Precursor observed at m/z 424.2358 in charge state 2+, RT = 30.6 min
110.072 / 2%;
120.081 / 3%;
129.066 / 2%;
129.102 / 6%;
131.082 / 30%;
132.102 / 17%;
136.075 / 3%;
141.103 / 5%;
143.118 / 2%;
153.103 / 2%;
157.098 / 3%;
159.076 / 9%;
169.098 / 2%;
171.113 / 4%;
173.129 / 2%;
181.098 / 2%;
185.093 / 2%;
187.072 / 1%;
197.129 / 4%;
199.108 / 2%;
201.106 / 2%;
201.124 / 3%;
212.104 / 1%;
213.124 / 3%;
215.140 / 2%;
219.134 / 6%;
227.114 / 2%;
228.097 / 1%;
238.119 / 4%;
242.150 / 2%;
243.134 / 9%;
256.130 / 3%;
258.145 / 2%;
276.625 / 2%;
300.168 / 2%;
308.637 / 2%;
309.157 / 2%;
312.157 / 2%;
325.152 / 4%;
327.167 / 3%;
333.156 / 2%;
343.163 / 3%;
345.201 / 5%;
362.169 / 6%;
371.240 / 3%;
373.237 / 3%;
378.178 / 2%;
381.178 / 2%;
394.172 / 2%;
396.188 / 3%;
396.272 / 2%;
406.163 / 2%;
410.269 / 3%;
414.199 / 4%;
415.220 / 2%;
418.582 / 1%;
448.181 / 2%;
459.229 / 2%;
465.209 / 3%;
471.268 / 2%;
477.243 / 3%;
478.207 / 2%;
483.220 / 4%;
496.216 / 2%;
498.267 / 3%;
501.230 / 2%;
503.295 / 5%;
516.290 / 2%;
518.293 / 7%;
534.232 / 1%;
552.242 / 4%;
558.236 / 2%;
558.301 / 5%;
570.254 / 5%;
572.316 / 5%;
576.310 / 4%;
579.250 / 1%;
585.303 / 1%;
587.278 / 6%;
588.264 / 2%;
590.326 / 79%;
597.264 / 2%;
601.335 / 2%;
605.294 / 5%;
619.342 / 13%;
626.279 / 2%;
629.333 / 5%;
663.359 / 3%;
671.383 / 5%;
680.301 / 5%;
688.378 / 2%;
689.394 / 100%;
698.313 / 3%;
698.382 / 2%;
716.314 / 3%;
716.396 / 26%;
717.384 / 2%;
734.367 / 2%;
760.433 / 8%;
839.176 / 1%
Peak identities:
132.102 y1 +L
219.134 y2 +S
503.295 y5 +RAG
590.326 y6 +S
689.394 y7 +V
345.201 y7 2+
760.433 y8 +A
159.076 b2 +SA
258.145 b3 +V
572.316 b6 +SRA
629.333 b7 +G
201.124 y2-H2O
671.383 y7-H2O
327.167 b4-H2O
131.082 a2
129.066 internal AG
143.118 internal AV-CO
171.113 internal AV
Call: SAVSRAGSL (firm, 99%)
Molecular formula: C34H62N12O13
Calculated mass: 846.4559 Da
Matched intensity: 53%
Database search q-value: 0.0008
Protein: SUN domain-containing protein 2 (SUN2, Q9UH99)
Position in protein: 157-165
Species: Homo sapiens

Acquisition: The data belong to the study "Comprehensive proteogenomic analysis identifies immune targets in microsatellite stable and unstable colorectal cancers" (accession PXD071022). Biological source: Homo sapiens. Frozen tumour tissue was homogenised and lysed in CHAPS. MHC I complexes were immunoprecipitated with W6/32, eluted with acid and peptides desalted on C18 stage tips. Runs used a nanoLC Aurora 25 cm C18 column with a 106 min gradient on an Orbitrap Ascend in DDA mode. Sample details: material: primary tumor tissue (colon); clinical group: colorectal adenocarcinoma; extract: HLA class I peptides (W6/32 immunoprecipitation). Sample preparation did not include digestion with a protease. Note that the instrument was Orbitrap Ascend.